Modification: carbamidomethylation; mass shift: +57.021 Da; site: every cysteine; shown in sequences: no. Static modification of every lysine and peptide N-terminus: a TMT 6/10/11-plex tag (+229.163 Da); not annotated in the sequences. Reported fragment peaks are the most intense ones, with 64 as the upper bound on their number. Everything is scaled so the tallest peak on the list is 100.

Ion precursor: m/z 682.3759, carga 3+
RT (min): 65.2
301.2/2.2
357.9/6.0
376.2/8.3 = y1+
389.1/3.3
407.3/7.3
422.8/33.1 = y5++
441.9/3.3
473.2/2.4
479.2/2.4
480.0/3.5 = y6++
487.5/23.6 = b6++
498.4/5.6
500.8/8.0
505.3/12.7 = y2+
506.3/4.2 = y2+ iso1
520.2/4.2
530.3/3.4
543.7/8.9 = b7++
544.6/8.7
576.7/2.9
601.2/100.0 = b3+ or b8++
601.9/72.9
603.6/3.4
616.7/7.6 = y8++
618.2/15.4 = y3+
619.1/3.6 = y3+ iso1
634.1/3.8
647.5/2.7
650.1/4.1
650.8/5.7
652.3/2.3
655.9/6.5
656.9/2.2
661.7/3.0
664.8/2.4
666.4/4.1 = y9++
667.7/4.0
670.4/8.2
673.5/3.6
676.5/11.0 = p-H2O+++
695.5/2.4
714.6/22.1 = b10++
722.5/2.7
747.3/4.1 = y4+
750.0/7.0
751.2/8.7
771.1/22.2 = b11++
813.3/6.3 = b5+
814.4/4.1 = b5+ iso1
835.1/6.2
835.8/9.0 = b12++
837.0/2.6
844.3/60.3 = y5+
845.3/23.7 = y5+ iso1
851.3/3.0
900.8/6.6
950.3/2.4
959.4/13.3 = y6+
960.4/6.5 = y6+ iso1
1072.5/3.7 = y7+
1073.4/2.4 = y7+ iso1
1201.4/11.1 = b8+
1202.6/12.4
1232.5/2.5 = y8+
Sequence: AYHLVCLDPELEK (firm)
PTMs: only the fixed ones; Formula: C87[13C]8H151N19[15N]2O26S; Theoretical neutral mass: 2044.1069 Da; Share of listed intensity explained: 64%; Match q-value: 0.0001; Source protein: Chromodomain-helicase-DNA-binding protein 5 (Chd5, A2A8L1); Species: Mus musculus

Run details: The sample comes from Mus musculus. The digesting enzyme was trypsin. MS2 fragmentation method: CID. Fragment m/z values are accurate only to about 0.5.